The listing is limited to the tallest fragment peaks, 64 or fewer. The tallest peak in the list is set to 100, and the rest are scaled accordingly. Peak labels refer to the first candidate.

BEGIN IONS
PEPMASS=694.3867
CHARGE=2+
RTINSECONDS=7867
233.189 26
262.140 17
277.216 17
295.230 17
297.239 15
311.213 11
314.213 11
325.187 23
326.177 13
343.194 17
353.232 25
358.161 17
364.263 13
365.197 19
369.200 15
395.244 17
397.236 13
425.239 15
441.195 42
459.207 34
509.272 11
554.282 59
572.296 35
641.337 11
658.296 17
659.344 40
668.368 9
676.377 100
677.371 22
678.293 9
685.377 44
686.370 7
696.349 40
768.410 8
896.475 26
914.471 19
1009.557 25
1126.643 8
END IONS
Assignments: 262.140 y3 +TAA, 358.161 b3 +DLE, 459.207 b4 +T, 572.296 b5 +L, 685.377 b6 +L, 914.471 b8 +QT, 1126.643 b10 +IV, 343.194 y4-H2O, 686.370 y7-NH3, 441.195 b4-H2O, 554.282 b5-H2O, 896.475 b8-H2O, 1009.557 b9-H2O
Proposed sequence: DLETLLQTIVTAA
Assignment confidence: very strong, 99%
PTMs: none; Elemental formula: C61H106N14O22; Theoretical neutral mass: 1386.7606 Da; Backbone bonds with an ion: 6 of 12; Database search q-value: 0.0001; Residues the ladder does not order: D1-E3, Q7-T8, I9-V10, T11-A13

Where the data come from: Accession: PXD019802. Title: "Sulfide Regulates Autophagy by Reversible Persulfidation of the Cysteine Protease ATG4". The biological source of the sample is Arabidopsis thaliana. Leaf proteins were tag-switch labelled and persulfidated proteins enriched on streptavidin beads, TCA/acetone precipitated and trypsin digested. Analysis by nano-LC-MS/MS on a TripleTOF 5600, with DDA for the spectral library and SWATH-DIA for quantitation. The sample: genotype: wild type; material: leaf; treatment: abscisic acid; time: 3 h; medium: soil; extract: persulfidated proteins (tag-switch, streptavidin enrichment). The enzyme used for digestion was trypsin. Instrument: TripleTOF 5600.